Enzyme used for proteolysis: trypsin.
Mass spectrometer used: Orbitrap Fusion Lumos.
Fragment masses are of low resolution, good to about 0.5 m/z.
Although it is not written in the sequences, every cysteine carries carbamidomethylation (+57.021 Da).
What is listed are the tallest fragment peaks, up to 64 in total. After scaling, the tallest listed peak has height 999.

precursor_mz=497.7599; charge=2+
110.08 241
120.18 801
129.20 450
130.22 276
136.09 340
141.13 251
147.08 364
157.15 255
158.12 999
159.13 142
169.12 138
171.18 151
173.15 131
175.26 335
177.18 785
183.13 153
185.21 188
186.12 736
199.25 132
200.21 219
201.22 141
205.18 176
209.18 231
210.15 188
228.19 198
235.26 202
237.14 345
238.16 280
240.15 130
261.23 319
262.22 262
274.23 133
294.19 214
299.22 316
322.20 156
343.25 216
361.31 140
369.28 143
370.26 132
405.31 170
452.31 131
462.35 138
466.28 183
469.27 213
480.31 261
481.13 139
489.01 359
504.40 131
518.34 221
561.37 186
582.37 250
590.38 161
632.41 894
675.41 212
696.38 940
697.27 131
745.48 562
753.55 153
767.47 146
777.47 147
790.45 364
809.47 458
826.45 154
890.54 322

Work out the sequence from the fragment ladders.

Neutral mass 993.505 Da (precursor m/z 497.7599, 2+).

In the y series, reading runs from the C-terminus and begins at water plus a proton (19.018):
y1 175.26: +156.24 = R
y2 322.20: +146.94 = F
y3 469.27: +147.07 = tentatively F, or M(+15.99)
y4 582.37: +113.10 = L/I
y5 696.38: +114.01 = N
y6 809.47: +113.09 = L/I
Remainder from the last y ion to MH+: 185.04 = a mass that would fit A + N, or G + K/Q

From the N-terminus, the b series, with one proton (1.007) as its origin:
b2 186.12: +185.11 = a mass that would fit A + N, or G + K/Q
b3 299.22: +113.10 = L/I

These singly charged ions give only part of the sequence: <gap 185.11>LNL<gap 147.07>FR. L = Leu or Ile.

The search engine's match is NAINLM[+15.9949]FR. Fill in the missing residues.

- NA: calculated 185.080, observed 185.11
- M[+15.9949]: calculated 147.035, observed 147.07
Its calculated mass is 993.507 Da, and the precursor gives 993.505.

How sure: 99%
Matched peaks: a(2) (158.12), y(5) (696.38), immonium F (120.18), b(2) (186.12), y(6) (809.47), precursor-H2O^2 (489.01), y(1) (175.26), b(3) (299.22), y(1)-H2O (157.15), y(4) (582.37), y(3) (469.27), y(6)^2 (405.31), y(2) (322.20), b(2)-NH3 (169.12), y(5) M+1 (697.27)